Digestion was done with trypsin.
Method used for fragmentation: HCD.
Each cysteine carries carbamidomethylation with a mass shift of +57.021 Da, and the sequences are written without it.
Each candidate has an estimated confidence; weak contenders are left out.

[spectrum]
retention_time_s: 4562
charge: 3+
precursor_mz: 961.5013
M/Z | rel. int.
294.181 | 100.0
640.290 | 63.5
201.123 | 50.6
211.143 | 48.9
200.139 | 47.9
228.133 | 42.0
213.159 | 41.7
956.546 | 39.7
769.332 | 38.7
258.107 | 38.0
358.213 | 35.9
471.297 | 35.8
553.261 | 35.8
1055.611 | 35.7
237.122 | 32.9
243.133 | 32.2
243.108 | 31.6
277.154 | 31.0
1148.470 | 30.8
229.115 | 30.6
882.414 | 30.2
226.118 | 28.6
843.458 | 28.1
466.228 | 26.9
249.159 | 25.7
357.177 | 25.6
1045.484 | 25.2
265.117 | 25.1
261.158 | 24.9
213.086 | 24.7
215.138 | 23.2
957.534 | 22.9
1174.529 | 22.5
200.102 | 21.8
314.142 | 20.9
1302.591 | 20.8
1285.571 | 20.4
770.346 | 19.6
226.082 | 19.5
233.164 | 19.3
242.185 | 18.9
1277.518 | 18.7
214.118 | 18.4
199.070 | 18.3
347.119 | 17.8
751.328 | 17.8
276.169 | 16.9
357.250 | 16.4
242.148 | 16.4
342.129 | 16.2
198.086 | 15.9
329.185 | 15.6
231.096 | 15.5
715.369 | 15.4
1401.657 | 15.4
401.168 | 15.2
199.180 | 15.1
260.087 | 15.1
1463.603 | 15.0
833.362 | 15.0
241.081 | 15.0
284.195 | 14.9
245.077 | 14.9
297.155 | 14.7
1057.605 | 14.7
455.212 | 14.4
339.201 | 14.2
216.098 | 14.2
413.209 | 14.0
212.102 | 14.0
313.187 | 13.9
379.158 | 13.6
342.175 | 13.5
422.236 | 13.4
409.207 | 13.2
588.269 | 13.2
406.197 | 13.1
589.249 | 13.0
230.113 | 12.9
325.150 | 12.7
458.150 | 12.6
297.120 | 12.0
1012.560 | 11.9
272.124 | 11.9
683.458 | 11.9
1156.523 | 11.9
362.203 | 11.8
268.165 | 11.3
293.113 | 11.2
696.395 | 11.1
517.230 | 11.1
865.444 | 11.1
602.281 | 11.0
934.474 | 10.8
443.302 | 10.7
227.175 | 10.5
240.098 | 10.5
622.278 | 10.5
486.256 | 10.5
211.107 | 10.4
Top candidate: LKDEPLFLVLAQNVQEYLESSGDFK (secure, 99%)
Modified residues: none; Molecular formula: C132H204N30O42; Monoisotopic mass: 2881.4749 Da; Share of listed intensity explained: 41%; Bond coverage: 17 of 24; Neutral mass: 2881.482 Da; Order not shown by the fragments: L1-K2, D3-E4, P5-L6, L10-N13, F24-K25
Peak identities: {"242.185": "b2+", "260.087": "int(SGD)", "276.169": "y2-H2O+", "277.154": "y2-NH3+", "284.195": "int(VLA)", "294.181": "y2+", "313.187": "int(LAQ)", "339.201": "b3-H2O+", "342.129": "int(DEP)", "342.175": "int(QNV)", "347.119": "int(SSGD)", "357.177": "int(VQE)", "358.213": "int(PLF)", "406.197": "int(EYL)", "409.207": "y3+", "422.236": "b7++", "455.212": "int(DEPL)", "466.228": "y4+", "471.297": "int(PLFL)", "486.256": "b4+", "553.261": "y5+", "622.278": "y6-H2O+", "640.290": "y6+", "696.395": "b6+", "751.328": "y7-H2O+", "769.332": "y7+", "843.458": "b7+", "882.414": "y8+", "956.546": "b8+", "1045.484": "y9+", "1055.611": "b9+", "1156.523": "y10-H2O+", "1174.529": "y10+", "1285.571": "y11-NH3+", "1302.591": "y11+", "1401.657": "y12+"}